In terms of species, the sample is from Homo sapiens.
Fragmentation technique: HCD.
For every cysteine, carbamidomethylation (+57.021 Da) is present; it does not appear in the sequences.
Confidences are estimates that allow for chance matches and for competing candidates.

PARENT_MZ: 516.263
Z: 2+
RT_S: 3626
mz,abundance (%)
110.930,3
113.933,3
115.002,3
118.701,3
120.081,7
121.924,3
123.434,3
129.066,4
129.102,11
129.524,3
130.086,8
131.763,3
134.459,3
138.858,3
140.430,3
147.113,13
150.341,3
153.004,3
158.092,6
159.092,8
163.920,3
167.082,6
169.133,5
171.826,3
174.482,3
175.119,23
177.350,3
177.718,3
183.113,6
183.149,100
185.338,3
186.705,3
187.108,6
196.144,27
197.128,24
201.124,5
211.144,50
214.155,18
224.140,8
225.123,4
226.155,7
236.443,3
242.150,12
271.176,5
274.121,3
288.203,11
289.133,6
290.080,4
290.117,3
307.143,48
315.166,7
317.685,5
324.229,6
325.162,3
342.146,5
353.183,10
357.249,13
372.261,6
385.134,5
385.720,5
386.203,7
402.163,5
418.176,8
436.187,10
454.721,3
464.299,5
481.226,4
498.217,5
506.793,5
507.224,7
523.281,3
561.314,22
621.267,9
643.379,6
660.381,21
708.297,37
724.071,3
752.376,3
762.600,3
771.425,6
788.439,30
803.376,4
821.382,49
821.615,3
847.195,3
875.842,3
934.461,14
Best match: PLLSNAECK, probability 99%
Order taken from the database: none
Fragment annotation:
  183.149 a2
  211.144 b2
  821.382 y7
  307.143 y2
  708.297 y6
  934.461 y8
  147.113 y1
  129.102 y1-H2O
  436.187 y3
  621.267 y5
  418.176 y3-H2O
  130.086 y1-NH3
  315.166 int(LSN)
  507.224 y4
  386.203 int(LSNA)
  183.113 int(LS-H2O)
  324.229 b3
  289.133 y2-H2O
  402.163 int(SNAE)
  201.124 int(LS)
  803.376 y7-H2O
  290.080 int(EC)
  290.117 y2-NH3